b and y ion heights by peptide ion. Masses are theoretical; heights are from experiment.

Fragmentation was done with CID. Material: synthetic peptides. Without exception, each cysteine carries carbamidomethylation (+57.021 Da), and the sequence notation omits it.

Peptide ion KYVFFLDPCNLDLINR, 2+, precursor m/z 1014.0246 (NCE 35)
391.234 <0.020> b3
402.246 <0.010> y3
515.330 <0.090> y4
538.302 <0.030> b4
630.357 <0.030> y5
685.371 <0.050> b5
743.441 <0.020> y6
798.455 <0.100> b6
857.484 <0.030> y7
868.445 <0.020> y14(2+)
869.947 <0.020> b14(2+)
913.482 <0.510> b7
949.977 <0.020> y15(2+)
1114.567 <1.000> y9
1229.594 <0.220> y10
1342.678 <0.120> y11
1397.692 <0.020> b11
1489.747 <0.080> y12
1512.719 <0.050> b12
1625.803 <0.010> b13
1636.815 <0.070> y13
1735.884 <0.020> y14
1738.887 <0.020> b14

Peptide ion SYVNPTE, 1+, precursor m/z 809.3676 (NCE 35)
249.108 <0.080> y2
251.103 <0.070> b2
346.161 <1.000> y3
350.171 <0.080> b3
460.204 <0.580> y4
464.214 <0.360> b4
559.272 <0.230> y5
561.267 <0.120> b5
662.314 <0.380> b6
722.336 <0.020> y6

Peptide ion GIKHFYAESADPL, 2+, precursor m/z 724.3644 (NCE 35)
229.155 <0.370> y2
344.182 <0.080> y3
415.219 <0.010> y4
436.267 <0.010> b4
473.743 <0.030> b8(2+)
502.251 <0.060> y5
517.259 <0.020> b9(2+)
552.777 <0.040> b10(2+)
575.264 <0.020> y10(2+)
583.335 <0.080> b5
610.291 <0.280> b11(2+)
631.293 <0.060> y6
639.312 <0.060> y11(2+)
658.817 <0.390> b12(2+)
695.854 <0.030> y12(2+)
702.330 <0.110> y7
746.398 <0.090> b6
817.436 <0.080> b7
865.394 <0.040> y8
946.478 <0.190> b8
1012.462 <0.020> y9
1033.510 <0.040> b9
1104.547 <0.110> b10
1149.521 <0.060> y10
1219.574 <1.000> b11

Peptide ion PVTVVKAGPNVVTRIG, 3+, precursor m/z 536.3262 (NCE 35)
173.116 <0.020> y3(2+)
197.128 <0.080> b2
298.176 <0.040> b3
379.730 <0.040> y7(2+)
397.245 <0.030> b4
428.256 <0.030> y8(2+)
446.272 <0.050> y4
492.285 <0.020> y10(2+)
496.313 <0.020> b5
545.341 <0.090> y5
556.333 <0.060> y11(2+)
581.353 <0.010> b12(2+)
605.867 <0.190> y12(2+)
644.409 <0.010> y6
655.401 <0.210> y13(2+)
705.925 <1.000> y14(2+)
709.928 <0.010> b14(2+)
755.459 <0.120> y15(2+)
758.452 <0.020> y7
855.505 <0.020> y8
912.526 <0.030> y9
983.563 <0.030> y10

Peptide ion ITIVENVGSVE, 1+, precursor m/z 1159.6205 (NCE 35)
604.294 <0.098> y6
670.377 <0.098> b6
733.336 <0.078> y7
769.445 <0.373> b7
826.467 <0.118> b8
832.405 <0.059> y8
913.499 <0.255> b9
945.489 <0.039> y9
1012.567 <1.000> b10